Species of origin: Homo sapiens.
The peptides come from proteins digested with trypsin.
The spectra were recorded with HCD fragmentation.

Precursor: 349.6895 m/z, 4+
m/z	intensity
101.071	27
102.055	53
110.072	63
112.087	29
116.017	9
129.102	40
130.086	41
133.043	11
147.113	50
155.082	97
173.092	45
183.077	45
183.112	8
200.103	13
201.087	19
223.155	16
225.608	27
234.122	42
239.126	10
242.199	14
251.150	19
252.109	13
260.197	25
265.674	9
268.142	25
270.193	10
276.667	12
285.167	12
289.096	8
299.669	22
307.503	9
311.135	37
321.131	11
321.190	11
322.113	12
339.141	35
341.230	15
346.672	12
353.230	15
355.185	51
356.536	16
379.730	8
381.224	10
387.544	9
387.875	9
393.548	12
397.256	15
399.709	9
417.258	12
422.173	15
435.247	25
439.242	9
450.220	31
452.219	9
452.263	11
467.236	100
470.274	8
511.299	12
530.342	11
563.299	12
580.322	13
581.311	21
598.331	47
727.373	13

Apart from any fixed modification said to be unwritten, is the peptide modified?
No, none to report.

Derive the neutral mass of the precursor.
M = (m/z − 1.00728) × 4 = 1394.729 Da.

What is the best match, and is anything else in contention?
EAQRIAESNHIK
Probability: 0.99
Other candidates: -

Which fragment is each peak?
101.071 [imm Q]; 102.055 [a1]; 110.072 [imm H]; 112.087 [imm R-NH3]; 129.102 [y1-H2O]; 130.086 [y1-NH3]; 147.113 [y1]; 173.092 [a2]; 183.077 [b2-H2O]; 200.103 [internal AQ]; 201.087 [b2]; 223.155 [internal HI-CO]; 234.122 [b4-H2O(2+)]; 242.199 [internal RI-CO]; 251.150 [internal HI]; 252.109 [internal NH]; 260.197 [y2]; 270.193 [internal RI]; 285.167 [internal QR]; 299.669 [b5(2+)]; 311.135 [b3-H2O]; 321.131 [internal SNH-H2O]; 339.141 [internal SNH]; 341.230 [internal RIA]; 355.185 [y6-H2O(2+)]; 356.536 [y9(3+)]; 397.256 [y3]; 399.709 [b7(2+)]; 467.236 [b4-H2O]; 470.274 [internal RIAE]; 511.299 [y4]; 580.322 [b5-H2O]; 598.331 [b5]; 727.373 [y6]